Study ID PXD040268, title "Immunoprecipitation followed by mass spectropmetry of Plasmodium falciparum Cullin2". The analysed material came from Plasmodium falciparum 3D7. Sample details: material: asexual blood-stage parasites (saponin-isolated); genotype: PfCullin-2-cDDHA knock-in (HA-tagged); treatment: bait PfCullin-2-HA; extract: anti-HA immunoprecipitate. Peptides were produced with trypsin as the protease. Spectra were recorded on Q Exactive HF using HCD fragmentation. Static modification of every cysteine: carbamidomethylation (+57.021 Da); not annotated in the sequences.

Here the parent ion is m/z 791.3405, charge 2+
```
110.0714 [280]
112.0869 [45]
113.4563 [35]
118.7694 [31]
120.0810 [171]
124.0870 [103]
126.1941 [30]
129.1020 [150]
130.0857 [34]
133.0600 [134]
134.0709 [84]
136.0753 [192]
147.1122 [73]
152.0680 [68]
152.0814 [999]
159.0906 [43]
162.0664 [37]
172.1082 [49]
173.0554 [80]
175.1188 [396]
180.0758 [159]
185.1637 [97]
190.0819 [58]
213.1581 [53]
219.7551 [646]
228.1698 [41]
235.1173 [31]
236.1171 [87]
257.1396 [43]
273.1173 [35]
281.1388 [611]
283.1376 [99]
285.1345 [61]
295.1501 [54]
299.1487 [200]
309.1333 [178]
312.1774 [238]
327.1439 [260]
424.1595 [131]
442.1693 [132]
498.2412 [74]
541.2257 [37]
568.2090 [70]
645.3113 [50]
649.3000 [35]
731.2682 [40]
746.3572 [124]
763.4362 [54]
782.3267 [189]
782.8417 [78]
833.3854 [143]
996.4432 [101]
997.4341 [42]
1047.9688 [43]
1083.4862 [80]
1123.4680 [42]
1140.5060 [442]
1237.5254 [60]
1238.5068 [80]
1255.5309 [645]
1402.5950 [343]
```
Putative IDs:
* [Acetyl]-HFDGSYSTFGEHR, strong
Modifications: acetylation on the N-terminus; Formula: C70H92N20O23; Calculated monoisotopic mass: 1580.6644 Da; Precursor error: +1.3 ppm; Explained intensity: 66%; Cleavages seen: 11 of 12; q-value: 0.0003; Protein match: Alpha-2-macroglobulin (A2M, Q7SIH1); Position in protein: 1057-1069; Protein's organism: Bos taurus; Neutral mass: 1580.666 Da; Stretches of unproven order: G10-E11
Peak identities:
```
110.0714 [280] = H immonium
112.0869 [45] = R-NH3 immonium
113.4563 [35] = unassigned
118.7694 [31] = unassigned
120.0810 [171] = F immonium
124.0870 [103] = unassigned
126.1941 [30] = unassigned
129.1020 [150] = unassigned
130.0857 [34] = unassigned
133.0600 [134] = unassigned
134.0709 [84] = unassigned
136.0753 [192] = Y immonium
147.1122 [73] = unassigned
152.0680 [68] = unassigned
152.0814 [999] = a1
159.0906 [43] = unassigned
162.0664 [37] = unassigned
172.1082 [49] = unassigned
173.0554 [80] = int. DG
175.1188 [396] = y1
180.0758 [159] = b1
185.1637 [97] = unassigned
190.0819 [58] = unassigned
213.1581 [53] = unassigned
219.7551 [646] = unassigned
228.1698 [41] = unassigned
235.1173 [31] = unassigned
236.1171 [87] = unassigned
257.1396 [43] = unassigned
273.1173 [35] = unassigned
281.1388 [611] = unassigned
283.1376 [99] = unassigned
285.1345 [61] = unassigned
295.1501 [54] = y2-NH3
299.1487 [200] = a2
309.1333 [178] = b2-H2O
312.1774 [238] = y2
327.1439 [260] = b2
424.1595 [131] = b3-H2O
442.1693 [132] = b3
498.2412 [74] = y4
541.2257 [37] = unassigned
568.2090 [70] = b5-H2O
645.3113 [50] = y5
649.3000 [35] = unassigned
731.2682 [40] = b6-H2O
746.3572 [124] = y6
763.4362 [54] = unassigned
782.3267 [189] = precursor-H2O 2+
782.8417 [78] = unassigned
833.3854 [143] = y7
996.4432 [101] = y8
997.4341 [42] = unassigned
1047.9688 [43] = unassigned
1083.4862 [80] = y9
1123.4680 [42] = unassigned
1140.5060 [442] = y10
1237.5254 [60] = y11-H2O
1238.5068 [80] = y11-NH3
1255.5309 [645] = y11
1402.5950 [343] = y12
```